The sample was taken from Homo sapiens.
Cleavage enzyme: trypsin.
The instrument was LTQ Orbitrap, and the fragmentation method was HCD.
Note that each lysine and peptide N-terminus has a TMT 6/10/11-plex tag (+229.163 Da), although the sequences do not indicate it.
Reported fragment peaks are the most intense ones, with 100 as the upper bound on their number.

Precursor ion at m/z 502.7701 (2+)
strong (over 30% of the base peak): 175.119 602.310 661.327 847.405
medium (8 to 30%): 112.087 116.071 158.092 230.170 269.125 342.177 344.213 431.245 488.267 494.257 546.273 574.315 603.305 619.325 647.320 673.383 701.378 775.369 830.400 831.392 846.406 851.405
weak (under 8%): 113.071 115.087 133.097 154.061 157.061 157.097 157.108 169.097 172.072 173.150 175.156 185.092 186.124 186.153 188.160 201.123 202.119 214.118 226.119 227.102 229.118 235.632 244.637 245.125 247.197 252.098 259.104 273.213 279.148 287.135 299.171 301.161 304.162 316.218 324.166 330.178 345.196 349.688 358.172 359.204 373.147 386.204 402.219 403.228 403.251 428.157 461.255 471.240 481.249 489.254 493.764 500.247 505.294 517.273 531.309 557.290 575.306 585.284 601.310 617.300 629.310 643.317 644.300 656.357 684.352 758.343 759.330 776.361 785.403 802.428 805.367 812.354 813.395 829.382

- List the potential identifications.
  {"NSGNVER": "99%"}

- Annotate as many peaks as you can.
  112.087 immonium R-NH3
157.108 y1-H2O+
158.092 y1-NH3+
172.072 int GN
175.119 y1+
186.124 int NV-CO
201.123 int VE-CO
214.118 int NV
229.118 int VE
230.170 whole tag
259.104 int SGN
287.135 y2-NH3+
304.162 y2+
316.218 a1+
344.213 b1+
358.172 int SGNV
386.204 y3-NH3+
403.228 y3+
403.251 a2+
431.245 b2+
471.240 b3-NH3+
488.267 b3+
493.764 precursor-H2O++
494.257 precursor-NH3++
500.247 y4-NH3+
517.273 y4+
574.315 a4+
585.284 b4-NH3+
602.310 b4+
643.317 y6-H2O+
644.300 y6-NH3+
661.327 y6+
673.383 a5+
684.352 b5-NH3+
701.378 b5+
813.395 b6-NH3+

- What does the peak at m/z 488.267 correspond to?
  m/z 488.267 corresponds to b3+, i.e. the first 3 residues (NSG), charge 1+.

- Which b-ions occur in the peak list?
  b1, b2, b3, b4 and b5.